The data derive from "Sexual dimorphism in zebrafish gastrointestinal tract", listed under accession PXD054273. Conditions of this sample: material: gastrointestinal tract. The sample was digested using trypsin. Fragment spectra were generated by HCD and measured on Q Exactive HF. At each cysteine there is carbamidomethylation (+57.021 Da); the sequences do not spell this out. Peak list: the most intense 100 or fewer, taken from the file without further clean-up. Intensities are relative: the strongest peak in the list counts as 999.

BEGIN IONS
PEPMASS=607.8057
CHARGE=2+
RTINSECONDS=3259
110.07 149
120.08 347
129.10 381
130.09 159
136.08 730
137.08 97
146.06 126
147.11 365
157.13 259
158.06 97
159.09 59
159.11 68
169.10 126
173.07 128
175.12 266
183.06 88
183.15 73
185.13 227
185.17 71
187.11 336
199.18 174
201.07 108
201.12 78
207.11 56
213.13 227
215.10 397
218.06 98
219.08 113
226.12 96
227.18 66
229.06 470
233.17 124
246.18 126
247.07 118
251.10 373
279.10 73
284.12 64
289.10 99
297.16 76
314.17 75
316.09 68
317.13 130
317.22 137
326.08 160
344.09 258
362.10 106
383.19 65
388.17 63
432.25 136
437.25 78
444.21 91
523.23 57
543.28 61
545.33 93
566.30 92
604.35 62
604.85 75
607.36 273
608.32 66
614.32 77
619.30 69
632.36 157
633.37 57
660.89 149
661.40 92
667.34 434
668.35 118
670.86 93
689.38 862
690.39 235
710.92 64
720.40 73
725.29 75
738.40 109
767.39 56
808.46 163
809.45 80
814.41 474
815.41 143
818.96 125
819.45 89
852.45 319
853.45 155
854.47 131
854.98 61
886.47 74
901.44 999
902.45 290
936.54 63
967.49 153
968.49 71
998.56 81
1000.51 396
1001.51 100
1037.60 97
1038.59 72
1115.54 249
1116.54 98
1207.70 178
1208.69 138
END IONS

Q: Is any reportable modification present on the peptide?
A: No, none.

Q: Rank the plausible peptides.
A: VDVSFTEVYR, probability 0.99

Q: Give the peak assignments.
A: 175.12 (y1+), 437.25 (y3+), 566.30 (y4+), 667.34 (y5+), 814.41 (y6+), 901.44 (y7+), 1000.51 (y8+), 1115.54 (y9+), 215.10 (b2+), 314.17 (b3+), 383.19 (b4-H2O+), 187.11 (a2+), 120.08 (imm F), 136.08 (imm Y), 137.08 (imm Y isotope), 668.35 (y5+ isotope), 815.41 (y6+ isotope), 902.45 (y7+ isotope), 1001.51 (y8+ isotope), 1116.54 (y9+ isotope)

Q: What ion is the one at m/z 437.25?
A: m/z 437.25 is due to y3+, that is, the last 3 residues (VYR), charge 1+.